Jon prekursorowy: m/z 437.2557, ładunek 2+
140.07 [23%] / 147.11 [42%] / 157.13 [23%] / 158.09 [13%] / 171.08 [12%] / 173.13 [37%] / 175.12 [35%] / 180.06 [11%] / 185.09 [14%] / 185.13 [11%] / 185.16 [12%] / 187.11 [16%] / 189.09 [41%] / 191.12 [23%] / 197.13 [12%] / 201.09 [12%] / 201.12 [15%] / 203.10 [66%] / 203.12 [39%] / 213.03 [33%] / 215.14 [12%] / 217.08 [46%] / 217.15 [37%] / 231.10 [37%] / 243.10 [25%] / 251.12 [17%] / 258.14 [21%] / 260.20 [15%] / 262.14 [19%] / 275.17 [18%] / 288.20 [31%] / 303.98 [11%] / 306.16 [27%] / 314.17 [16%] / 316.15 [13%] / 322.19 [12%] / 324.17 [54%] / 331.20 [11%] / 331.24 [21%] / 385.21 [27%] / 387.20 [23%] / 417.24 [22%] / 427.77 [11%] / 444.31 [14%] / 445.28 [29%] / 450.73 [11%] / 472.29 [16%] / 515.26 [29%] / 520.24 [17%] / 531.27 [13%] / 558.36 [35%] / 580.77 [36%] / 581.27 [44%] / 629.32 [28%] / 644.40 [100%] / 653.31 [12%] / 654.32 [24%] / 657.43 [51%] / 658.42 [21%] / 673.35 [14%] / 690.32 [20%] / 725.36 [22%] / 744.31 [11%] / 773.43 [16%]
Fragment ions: 147.11: y1, 275.17: y2, 445.28: y4, 558.36: y5, 657.43: y6, 217.08: b2, 316.15: b3, 258.14: y2-NH3, 189.09: a2
Potential peptides:
1. SEVLGIQK (98%)
Modifications: none
Elemental formula: C38H68N10O13
Monoisotopic mass: 872.4967 Da
Precursor mass error: +0.1 ppm
Share of listed intensity explained: 19%
From protein: Tyrosine-protein kinase (JAK1, A3KMY9)
Location: 99-106
Organism: Bos taurus
Observed mass: 872.497 Da

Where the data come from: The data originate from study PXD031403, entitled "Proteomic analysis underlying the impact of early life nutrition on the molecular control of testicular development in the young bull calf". Species sampled: Bos taurus. Sample conditions: material: testes parenchyma. The digest was prepared with trypsin. The spectra come from Q Exactive, and fragmentation was by HCD.